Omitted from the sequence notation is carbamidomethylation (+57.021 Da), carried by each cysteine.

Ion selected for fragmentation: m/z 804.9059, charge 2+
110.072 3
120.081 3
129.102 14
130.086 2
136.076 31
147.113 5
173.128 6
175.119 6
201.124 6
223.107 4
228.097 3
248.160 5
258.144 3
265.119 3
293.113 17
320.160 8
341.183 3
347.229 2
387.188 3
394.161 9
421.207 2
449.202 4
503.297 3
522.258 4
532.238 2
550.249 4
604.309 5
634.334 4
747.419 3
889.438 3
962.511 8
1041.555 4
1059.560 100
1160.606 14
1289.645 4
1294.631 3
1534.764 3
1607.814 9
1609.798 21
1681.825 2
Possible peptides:
1. GVYETPGGTIMSAAVR	confident, 99%
Mods: none; Precursor error: -0.3 ppm; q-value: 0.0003; Organism: Brachypodium distachyon; Precursor neutral mass: 1607.797 Da; Stretches of unproven order: G1-Y3, G7-T9, S12-V15
Assignments: [(1059.560, "y11"), (136.076, "immonium Y"), (293.113, "int. YE"), (129.102, "a2"), (1160.606, "y12"), (394.161, "int. YET"), (320.160, "b3"), (962.511, "y10"), (175.119, "y1"), (1041.555, "y11-H2O"), (1289.645, "y13"), (449.202, "b4"), (522.258, "a5"), (634.334, "y6"), (550.249, "b5"), (265.119, "int. YE-CO"), (747.419, "y7"), (503.297, "y5"), (1534.764, "y15-NH3"), (532.238, "b5-H2O"), (421.207, "a4")]

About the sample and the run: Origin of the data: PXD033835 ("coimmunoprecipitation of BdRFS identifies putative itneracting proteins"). The specimen is from Brachypodium distachyon. Experimental condition: material: leaf; health: healthy; extract: co-immunoprecipitation eluate, in-gel trypsin digest. The proteins were cleaved with trypsin. Instrument for these spectra: Q Exactive HF. Charge deconvolution was applied to those fragments whose charge was readable.